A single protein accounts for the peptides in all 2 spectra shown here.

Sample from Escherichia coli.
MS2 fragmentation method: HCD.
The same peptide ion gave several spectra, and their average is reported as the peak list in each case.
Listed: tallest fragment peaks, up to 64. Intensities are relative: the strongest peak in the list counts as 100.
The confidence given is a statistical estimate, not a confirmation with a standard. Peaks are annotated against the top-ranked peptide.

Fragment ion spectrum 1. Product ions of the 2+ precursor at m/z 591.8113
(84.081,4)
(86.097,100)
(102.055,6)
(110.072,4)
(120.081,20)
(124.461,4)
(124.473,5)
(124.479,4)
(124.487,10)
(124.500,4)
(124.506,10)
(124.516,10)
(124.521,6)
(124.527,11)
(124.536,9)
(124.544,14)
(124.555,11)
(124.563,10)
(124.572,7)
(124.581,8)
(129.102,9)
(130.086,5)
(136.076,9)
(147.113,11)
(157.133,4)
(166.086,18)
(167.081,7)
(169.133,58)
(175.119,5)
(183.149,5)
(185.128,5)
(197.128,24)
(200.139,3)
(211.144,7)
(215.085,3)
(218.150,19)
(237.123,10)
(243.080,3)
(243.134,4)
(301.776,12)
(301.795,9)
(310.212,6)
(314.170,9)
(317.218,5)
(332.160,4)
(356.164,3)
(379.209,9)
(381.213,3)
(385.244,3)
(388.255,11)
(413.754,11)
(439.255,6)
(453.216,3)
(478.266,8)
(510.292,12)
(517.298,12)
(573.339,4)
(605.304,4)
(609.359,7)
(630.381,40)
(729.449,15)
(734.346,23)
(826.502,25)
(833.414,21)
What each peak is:
86.10 → L/I immonium
102.06 → E immonium
110.07 → H immonium
120.08 → F immonium
166.09 → y1
237.12 → y2
379.21 → b4
605.30 → b6
734.35 → b7
833.41 → b8
Top hit: HGLAPEEVLAF
Probability correct: 0.99

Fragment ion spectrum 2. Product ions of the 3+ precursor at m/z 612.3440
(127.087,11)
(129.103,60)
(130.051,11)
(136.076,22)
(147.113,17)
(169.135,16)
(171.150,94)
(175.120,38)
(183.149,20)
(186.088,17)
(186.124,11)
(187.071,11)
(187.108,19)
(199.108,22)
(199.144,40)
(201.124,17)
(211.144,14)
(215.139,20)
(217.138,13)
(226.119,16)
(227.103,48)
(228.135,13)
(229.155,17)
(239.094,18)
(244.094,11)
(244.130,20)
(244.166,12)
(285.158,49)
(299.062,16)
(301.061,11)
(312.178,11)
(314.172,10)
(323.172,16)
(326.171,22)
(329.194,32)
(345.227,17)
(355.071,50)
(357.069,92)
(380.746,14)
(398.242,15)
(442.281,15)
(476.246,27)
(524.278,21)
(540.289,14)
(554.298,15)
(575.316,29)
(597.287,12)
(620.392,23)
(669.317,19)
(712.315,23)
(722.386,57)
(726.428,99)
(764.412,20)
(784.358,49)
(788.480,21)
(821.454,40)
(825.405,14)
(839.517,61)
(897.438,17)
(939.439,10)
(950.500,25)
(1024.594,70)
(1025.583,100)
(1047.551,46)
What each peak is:
175.12 → y1
476.25 → y4
524.28 → y9^2
575.32 → y5
620.39 → b6
722.39 → y6
788.48 → b8
821.45 → y7
950.50 → y8
1047.55 → y9
Top hit: HKIAGLPAPEVFVTAER
Probability correct: 0.99

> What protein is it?
Hexitol phosphatase A (hxpA, P77625).

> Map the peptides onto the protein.
HGLAPEEVLAF (32-42), HKIAGLPAPEVFVTAER (117-133).

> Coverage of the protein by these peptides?
The protein has 216 residues and they cover 28 of them (13%).